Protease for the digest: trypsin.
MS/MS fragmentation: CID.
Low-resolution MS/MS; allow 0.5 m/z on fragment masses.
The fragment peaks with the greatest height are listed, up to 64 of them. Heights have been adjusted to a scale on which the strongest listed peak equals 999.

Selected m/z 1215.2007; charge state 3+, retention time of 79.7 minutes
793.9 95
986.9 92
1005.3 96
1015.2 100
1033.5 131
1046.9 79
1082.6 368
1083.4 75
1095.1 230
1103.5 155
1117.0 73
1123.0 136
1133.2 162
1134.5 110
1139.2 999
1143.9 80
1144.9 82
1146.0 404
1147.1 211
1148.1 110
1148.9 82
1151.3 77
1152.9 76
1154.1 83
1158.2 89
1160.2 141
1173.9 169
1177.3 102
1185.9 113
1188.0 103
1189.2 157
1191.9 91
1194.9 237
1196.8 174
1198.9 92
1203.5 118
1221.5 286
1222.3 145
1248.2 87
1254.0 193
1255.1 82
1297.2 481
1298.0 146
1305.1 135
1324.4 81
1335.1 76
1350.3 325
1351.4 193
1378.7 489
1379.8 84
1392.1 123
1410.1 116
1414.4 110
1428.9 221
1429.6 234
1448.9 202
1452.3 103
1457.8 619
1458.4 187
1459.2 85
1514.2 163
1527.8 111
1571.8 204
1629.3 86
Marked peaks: 986.9 (y17 2+), 1095.1 (y19 2+), 1254.0 (y22 2+), 1297.2 (y23 2+), 1378.7 (y24 2+), 1429.6 (y25 2+), 1457.8 (y26 2+), 1514.2 (y27 2+), 1571.8 (y28 2+), 1629.3 (y29 2+), 1139.2 (y31 3+), 1033.5 (b10-H2O)
Top candidate: DLGTDDLGTYSCDVTDTDGIASSYLIDEEEM(+15.99)KR (90%)
Elemental formula: C150H235N37O64S2
Calculated monoisotopic mass: 3642.5713 Da
Share of listed intensity explained: 35%
Backbone bonds with an ion: 11 of 32
Stretches of unproven order: D1-L2, G3-T4, C12-V14, T15-D16, T17-R33